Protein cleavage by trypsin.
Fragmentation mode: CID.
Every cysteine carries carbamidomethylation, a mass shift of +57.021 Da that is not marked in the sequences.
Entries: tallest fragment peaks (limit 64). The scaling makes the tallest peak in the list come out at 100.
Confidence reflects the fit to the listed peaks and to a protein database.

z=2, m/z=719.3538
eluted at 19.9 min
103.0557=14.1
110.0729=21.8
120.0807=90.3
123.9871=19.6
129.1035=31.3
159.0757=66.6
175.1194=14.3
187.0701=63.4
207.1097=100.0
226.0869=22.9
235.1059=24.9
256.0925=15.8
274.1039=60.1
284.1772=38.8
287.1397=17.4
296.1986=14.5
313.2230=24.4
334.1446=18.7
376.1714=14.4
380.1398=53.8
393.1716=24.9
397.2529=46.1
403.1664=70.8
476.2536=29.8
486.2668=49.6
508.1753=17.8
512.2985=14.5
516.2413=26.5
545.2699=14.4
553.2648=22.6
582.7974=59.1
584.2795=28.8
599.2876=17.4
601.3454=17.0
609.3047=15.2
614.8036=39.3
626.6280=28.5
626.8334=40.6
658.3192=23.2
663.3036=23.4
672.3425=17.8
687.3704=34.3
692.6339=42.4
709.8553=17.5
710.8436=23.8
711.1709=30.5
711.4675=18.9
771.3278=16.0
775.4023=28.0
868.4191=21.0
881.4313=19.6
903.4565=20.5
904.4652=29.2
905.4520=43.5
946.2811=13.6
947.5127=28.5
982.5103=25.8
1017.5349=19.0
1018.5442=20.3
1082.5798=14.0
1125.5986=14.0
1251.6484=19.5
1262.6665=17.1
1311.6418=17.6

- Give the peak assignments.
  284.1772	y2 +HK
397.2529	y3 +L
775.4023	y6 +NTY
904.4652	y7 +Q[+0.9840]
1017.5349	y8 +I
582.7974	y9++ +F
1251.6484	y10 +S
187.0701	b2 +DA
274.1039	b3 +S
663.3036	b6 +FIQ[+0.9840]
129.1035	y1-H2O
256.0925	b3-H2O
403.1664	b4-H2O
516.2413	b5-H2O
159.0757	a2
710.8436	parent-NH3++
110.0729	immonium H
120.0807	immonium F
1018.5442	y8 13C

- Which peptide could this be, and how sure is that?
  - DASFIQ[+0.9840]NTYLHK (0.98)

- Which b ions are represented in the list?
  b2, b3 and b6.